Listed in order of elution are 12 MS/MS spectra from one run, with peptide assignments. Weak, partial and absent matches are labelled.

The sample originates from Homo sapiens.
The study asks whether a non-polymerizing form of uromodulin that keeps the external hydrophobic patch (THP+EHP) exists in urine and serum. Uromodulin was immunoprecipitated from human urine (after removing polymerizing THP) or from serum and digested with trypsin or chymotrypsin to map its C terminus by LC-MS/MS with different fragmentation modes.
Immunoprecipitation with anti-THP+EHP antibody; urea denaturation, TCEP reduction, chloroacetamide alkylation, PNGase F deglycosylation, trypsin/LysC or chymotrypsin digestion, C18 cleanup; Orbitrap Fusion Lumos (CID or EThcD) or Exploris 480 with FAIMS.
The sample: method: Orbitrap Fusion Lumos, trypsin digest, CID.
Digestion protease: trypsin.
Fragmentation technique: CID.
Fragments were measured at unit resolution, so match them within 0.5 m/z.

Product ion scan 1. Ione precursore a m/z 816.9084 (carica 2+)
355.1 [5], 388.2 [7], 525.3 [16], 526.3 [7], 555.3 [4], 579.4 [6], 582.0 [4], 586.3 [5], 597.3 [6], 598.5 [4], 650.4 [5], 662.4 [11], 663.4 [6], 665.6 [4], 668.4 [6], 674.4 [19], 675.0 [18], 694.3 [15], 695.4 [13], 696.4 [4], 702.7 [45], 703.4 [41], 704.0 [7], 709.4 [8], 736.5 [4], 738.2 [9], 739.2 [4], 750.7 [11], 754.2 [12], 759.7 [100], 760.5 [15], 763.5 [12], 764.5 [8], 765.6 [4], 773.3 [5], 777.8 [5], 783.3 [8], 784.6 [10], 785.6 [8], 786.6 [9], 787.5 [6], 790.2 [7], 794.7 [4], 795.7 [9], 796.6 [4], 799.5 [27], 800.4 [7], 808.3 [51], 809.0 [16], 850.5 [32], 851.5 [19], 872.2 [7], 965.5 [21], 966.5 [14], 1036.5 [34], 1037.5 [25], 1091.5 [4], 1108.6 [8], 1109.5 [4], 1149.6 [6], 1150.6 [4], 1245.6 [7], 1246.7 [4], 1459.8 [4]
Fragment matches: y3 (388.2), y4 (525.3), y4 M+1 (526.3), b6-H2O (579.4), b6 (597.3), b7-H2O (650.4), y5 (662.4), y5 M+1 (663.4), b7 (668.4), y12^2 (674.4), y13^2 (702.7), y14-H2O^2 (750.7), y14^2 (759.7), y6 (763.5), y6 M+1 (764.5), b8 (783.3), precursor-H2O^2 (808.3), y7 (850.5), y7 M+1 (851.5), y8 (965.5), y8 M+1 (966.5), y9 (1036.5), y9 M+1 (1037.5), b11-NH3 (1091.5), b11 (1108.6), b11 M+1 (1109.5), y10 (1149.6), y10 M+1 (1150.6), b12 (1245.6), b12 M+1 (1246.7)
Proposed peptides:
#1 DLGPTLAN[Deamidated]STHHNVR | 0.98
Mass error: +0.4 ppm
Protein's organism: Homo sapiens

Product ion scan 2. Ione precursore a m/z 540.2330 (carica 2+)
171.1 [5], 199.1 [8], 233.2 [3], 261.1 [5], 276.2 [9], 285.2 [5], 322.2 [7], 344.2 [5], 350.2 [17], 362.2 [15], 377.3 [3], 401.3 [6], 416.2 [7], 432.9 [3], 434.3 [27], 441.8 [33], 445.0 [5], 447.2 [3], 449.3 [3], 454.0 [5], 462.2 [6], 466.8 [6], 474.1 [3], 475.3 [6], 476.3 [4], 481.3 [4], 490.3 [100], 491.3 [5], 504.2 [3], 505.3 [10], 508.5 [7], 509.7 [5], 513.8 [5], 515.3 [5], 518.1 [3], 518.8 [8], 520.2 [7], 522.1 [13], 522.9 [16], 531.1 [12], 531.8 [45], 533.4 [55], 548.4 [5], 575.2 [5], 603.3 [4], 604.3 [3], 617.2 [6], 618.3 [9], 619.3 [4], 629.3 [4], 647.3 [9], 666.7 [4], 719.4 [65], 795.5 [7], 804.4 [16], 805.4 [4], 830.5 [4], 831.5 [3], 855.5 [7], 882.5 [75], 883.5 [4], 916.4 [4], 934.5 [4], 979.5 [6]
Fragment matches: y2 or b2 (276.2), a3 (434.3), b3 (462.2), y4 (505.3), precursor-H2O^2 (531.1), b4 (575.2), y5 (618.3), y5 M+1 (619.3), y6 (804.4), y6 M+1 (805.4)
Proposed peptides:
#1 DC[Carbamidomethyl]WIDNTR | 0.35

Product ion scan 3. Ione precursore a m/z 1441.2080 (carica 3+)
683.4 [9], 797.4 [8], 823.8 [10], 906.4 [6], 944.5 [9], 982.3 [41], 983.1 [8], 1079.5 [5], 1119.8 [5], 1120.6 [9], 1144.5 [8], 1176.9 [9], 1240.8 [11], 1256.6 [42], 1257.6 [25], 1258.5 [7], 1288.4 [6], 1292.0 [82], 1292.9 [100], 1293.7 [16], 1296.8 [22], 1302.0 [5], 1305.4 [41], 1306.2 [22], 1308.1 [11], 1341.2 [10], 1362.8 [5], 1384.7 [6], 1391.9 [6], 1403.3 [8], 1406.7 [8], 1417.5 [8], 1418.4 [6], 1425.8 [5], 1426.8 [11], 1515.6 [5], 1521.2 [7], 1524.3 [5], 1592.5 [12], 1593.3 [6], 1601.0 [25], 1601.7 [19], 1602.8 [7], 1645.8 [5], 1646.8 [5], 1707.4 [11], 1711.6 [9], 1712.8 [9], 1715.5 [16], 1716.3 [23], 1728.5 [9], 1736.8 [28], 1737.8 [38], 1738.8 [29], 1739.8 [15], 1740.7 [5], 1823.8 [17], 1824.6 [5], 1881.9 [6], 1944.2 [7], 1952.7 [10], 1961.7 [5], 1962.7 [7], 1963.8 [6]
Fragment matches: y5 (683.4), y6 (797.4), y7 (944.5), y16^2 (982.3), y18^2 (1119.8), b9 (1120.6), y19^2 (1176.9), y20^2 (1240.8), y10 (1256.6), y10 M+1 (1257.6), y21^2 (1305.4), y22^2 (1362.8), y11 (1384.7), y27^2 (1601.0), y13 (1645.8), y13 M+1 (1646.8), b15 (1711.6), b15 M+1 (1712.8), y29^2 (1715.5), y16 (1962.7), y16 M+1 (1963.8)
Proposed peptides:
#1 NWVC[Carbamidomethyl]DTDNDC[Carbamidomethyl]GDGSDEKNC[Carbamidomethyl]N[Deamidated]STETC[Carbamidomethyl]QPSQFNC[Carbamidomethyl]PNHR isolated at M+2 | 0.55
#2 NWVC[Carbamidomethyl]DTDNDC[Carbamidomethyl]GDGSDEKN[Deamidated]C[Carbamidomethyl]NSTETC[Carbamidomethyl]QPSQFNC[Carbamidomethyl]PNHR isolated at M+2 | 0.15
#3 NWVC[Carbamidomethyl]DTDNDC[Carbamidomethyl]GDGSDEKNC[Carbamidomethyl]NSTETC[Carbamidomethyl]Q[Deamidated]PSQFNC[Carbamidomethyl]PNHR isolated at M+2 | 0.10

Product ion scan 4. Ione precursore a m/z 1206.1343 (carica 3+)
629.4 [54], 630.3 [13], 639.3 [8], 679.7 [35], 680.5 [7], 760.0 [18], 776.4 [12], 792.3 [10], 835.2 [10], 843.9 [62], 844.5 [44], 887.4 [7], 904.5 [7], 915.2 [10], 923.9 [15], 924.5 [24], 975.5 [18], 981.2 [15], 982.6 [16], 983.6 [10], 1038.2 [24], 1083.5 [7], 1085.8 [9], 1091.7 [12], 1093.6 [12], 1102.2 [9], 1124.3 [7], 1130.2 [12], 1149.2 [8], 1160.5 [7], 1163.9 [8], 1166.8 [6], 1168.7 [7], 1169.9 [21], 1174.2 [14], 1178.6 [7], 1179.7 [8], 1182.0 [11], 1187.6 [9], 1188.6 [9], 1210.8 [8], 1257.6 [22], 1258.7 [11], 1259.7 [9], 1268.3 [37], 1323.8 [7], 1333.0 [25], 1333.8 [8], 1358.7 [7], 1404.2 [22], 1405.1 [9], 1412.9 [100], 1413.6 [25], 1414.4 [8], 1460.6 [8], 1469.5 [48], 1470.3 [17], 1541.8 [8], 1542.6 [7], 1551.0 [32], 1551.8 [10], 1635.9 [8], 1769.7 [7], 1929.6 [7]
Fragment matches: y11^2 (629.4), y5 (639.3), y12^2 (679.7), y13^2 (760.0), y6 (776.4), y15^2 (843.9), y7-NH3 (887.4), y7 (904.5), y16-H2O^2 (915.2), y16^2 (923.9), y8 (975.5), y19-H2O^2 (1093.6), b19^2 or y29^3 (1130.2), y10 (1160.5), y30^3 (1168.7), b10-H2O (1178.6), y11 (1257.6), y11 M+1 (1258.7), y22^2 (1268.3), y23^2 (1333.0), y12 (1358.7), y24-H2O^2 (1404.2), y24^2 (1412.9), b12 (1413.6), b12 M+1 (1414.4), y25-H2O^2 (1460.6), y25^2 (1469.5), y26^2 (1551.0), b28^2 (1635.9)
Proposed peptides:
#1 LDDGDYLC[Carbamidomethyl]EDGC[Carbamidomethyl]QNN[Deamidated]C[Carbamidomethyl]PAC[Carbamidomethyl]TPGQAQHYEGDR | 0.45
#2 LDDGDYLC[Carbamidomethyl]EDGC[Carbamidomethyl]QN[Deamidated]NC[Carbamidomethyl]PAC[Carbamidomethyl]TPGQAQHYEGDR | 0.25
#3 LDDGDYLC[Carbamidomethyl]EDGC[Carbamidomethyl]QNNC[Carbamidomethyl]PAC[Carbamidomethyl]TPGQAQHYEGDR isolated at M+1 | 0.10
#4 LDDGDYLC[Carbamidomethyl]EDGC[Carbamidomethyl]Q[Deamidated]NNC[Carbamidomethyl]PAC[Carbamidomethyl]TPGQAQHYEGDR | 0.10
Protein's organism: Homo sapiens

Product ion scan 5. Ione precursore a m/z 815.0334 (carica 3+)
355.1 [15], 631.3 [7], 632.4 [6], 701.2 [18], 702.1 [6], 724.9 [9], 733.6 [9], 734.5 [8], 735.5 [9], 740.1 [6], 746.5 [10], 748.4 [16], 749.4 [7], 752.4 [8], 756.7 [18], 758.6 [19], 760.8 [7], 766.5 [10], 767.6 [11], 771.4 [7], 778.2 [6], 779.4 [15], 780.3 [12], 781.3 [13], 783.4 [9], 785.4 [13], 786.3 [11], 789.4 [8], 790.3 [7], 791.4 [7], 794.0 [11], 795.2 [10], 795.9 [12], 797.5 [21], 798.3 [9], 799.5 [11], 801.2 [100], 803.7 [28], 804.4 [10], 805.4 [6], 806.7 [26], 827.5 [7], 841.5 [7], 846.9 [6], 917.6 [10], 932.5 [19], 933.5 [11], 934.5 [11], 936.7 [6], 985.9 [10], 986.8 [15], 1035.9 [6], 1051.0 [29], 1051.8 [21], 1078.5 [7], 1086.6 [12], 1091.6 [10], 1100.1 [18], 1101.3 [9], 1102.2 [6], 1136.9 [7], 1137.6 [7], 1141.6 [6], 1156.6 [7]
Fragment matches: y6 (631.3), b18^3 (733.6), y7 (746.5), b12^2 (756.7), y13-H2O^2 (771.4), b6-H2O (779.4), b6 (797.5), y8 (932.5), y8 M+1 (933.5), b16^2 or y16^2 (985.9), b9 (1078.5)
Proposed peptides:
#1 [Carbamyl]-KAC[Carbamidomethyl]AHWSGHC[Carbamidomethyl]C[Carbamidomethyl]LWDASVQVK | 0.80

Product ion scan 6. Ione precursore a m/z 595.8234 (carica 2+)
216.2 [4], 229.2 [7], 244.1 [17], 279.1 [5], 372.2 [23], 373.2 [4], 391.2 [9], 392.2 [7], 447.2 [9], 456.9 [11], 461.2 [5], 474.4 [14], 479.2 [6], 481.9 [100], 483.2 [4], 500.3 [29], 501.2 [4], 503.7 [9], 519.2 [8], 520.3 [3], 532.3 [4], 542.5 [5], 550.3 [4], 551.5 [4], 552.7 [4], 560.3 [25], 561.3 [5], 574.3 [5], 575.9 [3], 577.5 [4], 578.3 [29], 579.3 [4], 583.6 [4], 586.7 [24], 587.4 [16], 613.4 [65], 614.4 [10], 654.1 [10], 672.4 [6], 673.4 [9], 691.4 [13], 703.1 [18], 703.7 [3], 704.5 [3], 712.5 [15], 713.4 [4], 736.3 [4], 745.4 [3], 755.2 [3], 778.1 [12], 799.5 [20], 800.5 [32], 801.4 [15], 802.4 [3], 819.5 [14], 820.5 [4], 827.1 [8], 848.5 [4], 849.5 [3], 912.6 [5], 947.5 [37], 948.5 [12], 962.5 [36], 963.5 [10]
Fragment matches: y2 (244.1), b2 (279.1), y3 (372.2), y3 M+1 (373.2), y8^2 (456.9), b4-H2O (461.2), b8^2 (474.4), b4 (479.2), y4-NH3 (483.2), y4 (500.3), y4 M+1 (501.2), a5 (550.3), b5-H2O (560.3), b5-H2O M+1 (561.3), b5 (578.3), b5 M+1 (579.3), precursor-H2O^2 (586.7), y5 (613.4), y5 M+1 (614.4), b6-H2O (673.4), b6 (691.4), y6 (712.5), y6 M+1 (713.4), y7 (799.5), b7 (819.5), b7 M+1 (820.5), y8 (912.6), b8 (947.5), b8 M+1 (948.5)
Proposed peptides:
#1 YDLSVLQKPQ | 0.99
Mass error: -1.7 ppm
Protein's organism: Homo sapiens

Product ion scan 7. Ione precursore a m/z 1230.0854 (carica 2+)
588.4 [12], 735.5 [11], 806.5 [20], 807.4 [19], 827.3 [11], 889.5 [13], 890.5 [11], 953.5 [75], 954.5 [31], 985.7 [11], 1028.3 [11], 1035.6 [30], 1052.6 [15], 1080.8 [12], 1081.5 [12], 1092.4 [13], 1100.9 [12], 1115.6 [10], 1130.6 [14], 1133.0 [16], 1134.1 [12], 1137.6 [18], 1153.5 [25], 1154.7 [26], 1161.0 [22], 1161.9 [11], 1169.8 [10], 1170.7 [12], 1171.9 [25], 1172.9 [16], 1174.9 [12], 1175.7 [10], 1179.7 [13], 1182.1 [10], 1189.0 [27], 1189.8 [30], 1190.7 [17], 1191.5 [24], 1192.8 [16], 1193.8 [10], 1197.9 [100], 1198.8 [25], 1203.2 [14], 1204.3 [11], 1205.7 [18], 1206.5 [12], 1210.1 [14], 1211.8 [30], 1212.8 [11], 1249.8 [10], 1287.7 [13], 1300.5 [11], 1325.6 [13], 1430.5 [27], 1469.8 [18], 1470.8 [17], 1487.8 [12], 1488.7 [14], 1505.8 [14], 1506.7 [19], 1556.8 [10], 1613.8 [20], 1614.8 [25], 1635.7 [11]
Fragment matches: y5 (588.4), y6 or y14^2 (735.5), y7 (806.5), y8 (953.5), y8 M+1 (954.5), y9 (1052.6), y22^2 (1130.6), y10 (1153.5), y12 (1325.6), y14 (1469.8), y14 M+1 (1470.8), b16-H2O (1487.8), b16-NH3 (1488.7), b16 (1505.8), y15 (1556.8), y16 (1613.8), b17-NH3 (1635.7)
Proposed peptides:
#1 TPVC[Carbamidomethyl]TTGQGSGSTATVFAM[Oxidation]AELQK isolated at M+1 | 0.99
Protein's organism: Homo sapiens

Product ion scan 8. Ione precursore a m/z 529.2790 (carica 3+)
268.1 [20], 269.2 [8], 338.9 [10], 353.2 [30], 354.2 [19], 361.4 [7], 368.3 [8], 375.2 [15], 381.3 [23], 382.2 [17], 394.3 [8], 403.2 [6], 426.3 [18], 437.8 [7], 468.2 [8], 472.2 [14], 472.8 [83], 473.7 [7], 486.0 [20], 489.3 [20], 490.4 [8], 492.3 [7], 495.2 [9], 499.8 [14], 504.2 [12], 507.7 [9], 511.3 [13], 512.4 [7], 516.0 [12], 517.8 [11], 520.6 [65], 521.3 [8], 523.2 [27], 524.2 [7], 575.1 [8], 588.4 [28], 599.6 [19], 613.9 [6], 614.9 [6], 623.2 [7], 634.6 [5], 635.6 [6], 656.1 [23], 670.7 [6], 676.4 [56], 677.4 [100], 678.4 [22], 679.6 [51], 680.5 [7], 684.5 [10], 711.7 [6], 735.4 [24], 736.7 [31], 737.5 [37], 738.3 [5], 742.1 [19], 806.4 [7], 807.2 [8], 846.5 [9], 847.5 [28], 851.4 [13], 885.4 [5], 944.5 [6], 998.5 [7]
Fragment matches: y3 (361.4), y6^2 (368.3), b7^2 (426.3), y4-NH3 (472.2), y4 (489.3), b8^2 (499.8), y5 (588.4), y11^2 (679.6), y6 (735.4), y12^2 (736.7), b7 (851.4), b8 (998.5)
Proposed peptides:
#1 IDLHQDEFVQTLK | 0.99
Mass error: +0.3 ppm
Protein's organism: Homo sapiens

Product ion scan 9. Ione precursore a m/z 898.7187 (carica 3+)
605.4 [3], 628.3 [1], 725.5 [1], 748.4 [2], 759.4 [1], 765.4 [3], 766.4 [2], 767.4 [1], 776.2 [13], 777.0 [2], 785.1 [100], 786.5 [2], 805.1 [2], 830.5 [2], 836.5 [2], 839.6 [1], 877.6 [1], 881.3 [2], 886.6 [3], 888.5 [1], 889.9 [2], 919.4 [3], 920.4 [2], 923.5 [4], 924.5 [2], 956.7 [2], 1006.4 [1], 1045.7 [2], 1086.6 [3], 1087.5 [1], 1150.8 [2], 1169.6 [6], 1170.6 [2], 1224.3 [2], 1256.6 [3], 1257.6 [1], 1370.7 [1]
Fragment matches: y5 (605.4), y6 (765.4), y6 M+1 (766.4), b15^2 (886.6), b7 (919.4), b7 M+1 (920.4), y8 (923.5), y8 M+1 (924.5), y9 (1086.6), y9 M+1 (1087.5), b20^2 (1150.8), b21^2 (1224.3)
Proposed peptides:
#1 [Carbamyl]-SDHYNC[Carbamidomethyl]VSSGGQC[Carbamidomethyl]LYSAC[Carbamidomethyl]PIFTK | 0.35

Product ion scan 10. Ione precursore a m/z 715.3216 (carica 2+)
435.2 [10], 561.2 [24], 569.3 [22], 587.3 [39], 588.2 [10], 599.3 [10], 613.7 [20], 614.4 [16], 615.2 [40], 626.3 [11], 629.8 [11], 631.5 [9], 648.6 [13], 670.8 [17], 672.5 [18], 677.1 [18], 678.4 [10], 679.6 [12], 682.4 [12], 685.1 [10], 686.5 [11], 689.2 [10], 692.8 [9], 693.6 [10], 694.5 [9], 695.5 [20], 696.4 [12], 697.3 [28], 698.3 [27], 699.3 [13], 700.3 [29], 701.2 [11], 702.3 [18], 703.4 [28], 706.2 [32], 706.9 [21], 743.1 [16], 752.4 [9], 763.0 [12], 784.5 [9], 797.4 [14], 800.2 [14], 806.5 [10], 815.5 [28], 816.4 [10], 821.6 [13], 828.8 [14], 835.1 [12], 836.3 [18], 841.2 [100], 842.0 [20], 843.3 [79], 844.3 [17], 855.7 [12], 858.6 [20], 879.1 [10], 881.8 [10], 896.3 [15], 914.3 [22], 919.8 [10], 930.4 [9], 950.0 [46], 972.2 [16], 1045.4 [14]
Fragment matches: b6-H2O (569.3), b6 (587.3), b6 M+1 (588.2), y5 (615.2), precursor-H2O^2 (706.2), b8-H2O (797.4), b8 (815.5), b8 M+1 (816.4), y7 (843.3), y7 M+1 (844.3), y8 (914.3), b9 (930.4), y9 (1045.4)
Proposed peptides:
#1 VSVVMAEVDGTC[Carbamidomethyl]Y | 0.80

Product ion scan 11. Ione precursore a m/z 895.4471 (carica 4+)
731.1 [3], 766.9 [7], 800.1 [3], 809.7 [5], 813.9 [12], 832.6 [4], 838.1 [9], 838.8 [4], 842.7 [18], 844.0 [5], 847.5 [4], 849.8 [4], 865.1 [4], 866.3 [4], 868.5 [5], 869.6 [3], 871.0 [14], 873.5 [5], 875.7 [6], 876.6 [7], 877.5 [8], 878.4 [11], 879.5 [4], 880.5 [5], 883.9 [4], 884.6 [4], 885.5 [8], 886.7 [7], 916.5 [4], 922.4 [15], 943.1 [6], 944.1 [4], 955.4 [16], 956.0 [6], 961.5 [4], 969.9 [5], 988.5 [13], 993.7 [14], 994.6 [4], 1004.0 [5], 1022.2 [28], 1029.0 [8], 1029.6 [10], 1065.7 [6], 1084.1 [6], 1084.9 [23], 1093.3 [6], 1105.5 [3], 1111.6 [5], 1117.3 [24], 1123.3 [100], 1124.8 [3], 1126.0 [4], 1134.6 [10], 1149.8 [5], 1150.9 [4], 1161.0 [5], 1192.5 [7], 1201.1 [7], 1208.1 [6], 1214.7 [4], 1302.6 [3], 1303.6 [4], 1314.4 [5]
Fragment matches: y8 (878.4), y8 M+1 (879.5), y25^3 (922.4), y26^3 (955.4), y27^3 (988.5), y28^3 (1022.2), y19^2 (1029.0), y31^3 (1123.3), b11-H2O (1134.6)
Proposed peptides:
#1 VIDGMTVVHSIELQATDGHDRPLTN[Deamidated]C[Carbamidomethyl]SIINSGK | 0.55
#2 VIDGMTVVHSIELQATDGHDRPLTNC[Carbamidomethyl]SIIN[Deamidated]SGK | 0.25
Too few site-determining ions to place the modification firmly.

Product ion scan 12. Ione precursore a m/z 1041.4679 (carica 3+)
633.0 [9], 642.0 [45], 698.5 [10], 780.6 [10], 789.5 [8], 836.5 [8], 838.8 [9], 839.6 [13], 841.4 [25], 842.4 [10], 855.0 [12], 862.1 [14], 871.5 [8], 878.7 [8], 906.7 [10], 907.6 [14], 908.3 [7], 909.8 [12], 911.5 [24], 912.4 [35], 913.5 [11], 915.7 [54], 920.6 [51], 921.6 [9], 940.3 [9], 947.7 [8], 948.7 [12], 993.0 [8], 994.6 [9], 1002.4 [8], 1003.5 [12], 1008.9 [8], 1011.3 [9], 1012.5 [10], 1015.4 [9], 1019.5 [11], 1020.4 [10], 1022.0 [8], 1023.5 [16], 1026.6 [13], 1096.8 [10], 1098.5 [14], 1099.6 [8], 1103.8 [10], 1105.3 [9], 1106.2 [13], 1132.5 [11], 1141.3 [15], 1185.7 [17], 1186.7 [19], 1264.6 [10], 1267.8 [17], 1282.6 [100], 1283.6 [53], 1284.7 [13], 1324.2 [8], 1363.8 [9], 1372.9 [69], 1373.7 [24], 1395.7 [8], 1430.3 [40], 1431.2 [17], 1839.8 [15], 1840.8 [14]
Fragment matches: y11^2 (642.0), y12^2 (698.5), y7 (841.4), y7 M+1 (842.4), b14-H2O^2 (855.0), b15-H2O^2 or b7 (911.5), y8 (912.4), y8 M+1 (913.5), y23^3 (915.7), b15^2 (920.6), y16^2 (948.7), b17-H2O^2 (1003.5), b17^2 (1012.5), y9 (1098.5), y9 M+1 (1099.6), y19^2 (1106.2), b19^2 (1141.3), y11-H2O (1264.6), y21^2 (1267.8), y11 (1282.6), y11 M+1 (1283.6), y22^2 (1324.2), y23^2 (1372.9), y12 (1395.7), y24^2 (1430.3), b15 (1839.8), b15 M+1 (1840.8)
Proposed peptides:
#1 VYDPLYC[Carbamidomethyl]ESVHN[Deamidated]FTLPSWATEDTM[Oxidation]TK isolated at M+1 | 0.90
Protein's organism: Homo sapiens